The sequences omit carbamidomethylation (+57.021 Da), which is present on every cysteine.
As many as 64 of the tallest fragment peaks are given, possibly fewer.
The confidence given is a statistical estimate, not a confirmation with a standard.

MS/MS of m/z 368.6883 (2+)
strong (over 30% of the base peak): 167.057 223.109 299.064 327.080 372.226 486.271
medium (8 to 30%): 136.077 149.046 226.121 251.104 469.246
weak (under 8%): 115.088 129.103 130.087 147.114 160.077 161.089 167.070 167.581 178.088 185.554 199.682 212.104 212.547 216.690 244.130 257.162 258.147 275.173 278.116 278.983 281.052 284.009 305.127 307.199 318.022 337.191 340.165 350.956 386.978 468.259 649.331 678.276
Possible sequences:
#1 SYNPQK: 99%
Modified residues: none | Elemental formula: C32H49N9O11 | Explained intensity: 54% | Bond coverage: 5 of 5 | Protein: Coronin-2A (CORO2A, Q92828) | Residues: 315-320 | Measured neutral mass: 735.362 Da | Residues whose order the peaks leave open: none
Fragment annotation:
147.114 y1
275.173 y2
372.226 y3
486.271 y4
649.331 y5
251.104 b2
129.103 y1-H2O
130.087 y1-NH3
257.162 y2-H2O
258.147 y2-NH3
468.259 y4-H2O
469.246 y4-NH3
223.109 a2
212.104 internal NP
226.121 internal PQ
278.116 internal YN
340.165 internal NPQ
136.077 imm Y

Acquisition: The sample was obtained from Homo sapiens. The digest was prepared with trypsin. Fragmentation | HCD.